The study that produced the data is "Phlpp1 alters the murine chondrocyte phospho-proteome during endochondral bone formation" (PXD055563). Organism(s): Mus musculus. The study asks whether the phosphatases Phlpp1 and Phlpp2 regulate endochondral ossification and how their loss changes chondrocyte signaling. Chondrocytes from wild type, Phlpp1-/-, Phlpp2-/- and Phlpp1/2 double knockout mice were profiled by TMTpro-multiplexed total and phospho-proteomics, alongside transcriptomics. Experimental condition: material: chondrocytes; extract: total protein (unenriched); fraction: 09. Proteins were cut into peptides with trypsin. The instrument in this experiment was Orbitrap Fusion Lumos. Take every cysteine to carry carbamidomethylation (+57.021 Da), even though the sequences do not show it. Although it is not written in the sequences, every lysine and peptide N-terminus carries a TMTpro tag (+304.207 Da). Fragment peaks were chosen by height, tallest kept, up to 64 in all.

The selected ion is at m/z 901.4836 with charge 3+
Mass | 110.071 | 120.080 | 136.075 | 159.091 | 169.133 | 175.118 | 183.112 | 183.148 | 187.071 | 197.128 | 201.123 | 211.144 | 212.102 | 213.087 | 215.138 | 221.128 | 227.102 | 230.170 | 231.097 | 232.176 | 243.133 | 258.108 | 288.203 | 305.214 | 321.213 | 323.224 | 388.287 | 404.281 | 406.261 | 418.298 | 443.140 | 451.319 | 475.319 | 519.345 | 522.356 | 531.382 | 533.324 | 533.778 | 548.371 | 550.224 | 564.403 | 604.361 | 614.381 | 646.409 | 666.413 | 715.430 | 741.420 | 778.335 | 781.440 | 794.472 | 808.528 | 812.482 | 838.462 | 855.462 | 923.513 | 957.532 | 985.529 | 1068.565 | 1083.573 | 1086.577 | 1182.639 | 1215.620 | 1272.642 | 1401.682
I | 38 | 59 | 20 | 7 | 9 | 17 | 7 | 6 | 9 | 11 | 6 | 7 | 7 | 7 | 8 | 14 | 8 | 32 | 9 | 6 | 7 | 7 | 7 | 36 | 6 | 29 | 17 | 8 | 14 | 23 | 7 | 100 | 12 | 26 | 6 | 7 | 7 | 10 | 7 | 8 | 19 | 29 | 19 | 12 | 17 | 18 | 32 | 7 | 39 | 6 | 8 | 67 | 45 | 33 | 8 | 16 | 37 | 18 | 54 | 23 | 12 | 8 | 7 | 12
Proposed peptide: TIFDGFTEGEITFQPTYK
Match probability: 90%
Modified residues: only the fixed ones
Calculated mass: 2701.4136 Da
Cleavages seen: 14 of 17
From protein: Type II inositol 1,4,5-trisphosphate 5-phosphatase (Inpp5b, Q8K337)
Position in protein: 566-583
Protein's organism: Mus musculus
Neutral mass: 2701.429 Da
Peaks accounted for: 451.319 y1 | 812.482 y4 | 120.080 Imm-F | 838.462 b5 | 781.440 b4 | 985.529 b6 | 305.214 intact tag | 519.345 b2 | 1086.577 b7 | 136.075 Imm-Y | 614.381 y2 | 715.430 y3 | 1068.565 b7-H2O | 666.413 b3 | 957.532 a6 | 406.261 b1 | 1401.682 b10 | 197.128 int IT-H2O | 187.071 int EG | 231.097 int TE | 1215.620 b8 | 923.513 y5-NH3 | 215.138 int IT | 213.087 int TE-H2O | 243.133 int EI | 1272.642 b9 | 794.472 y4-H2O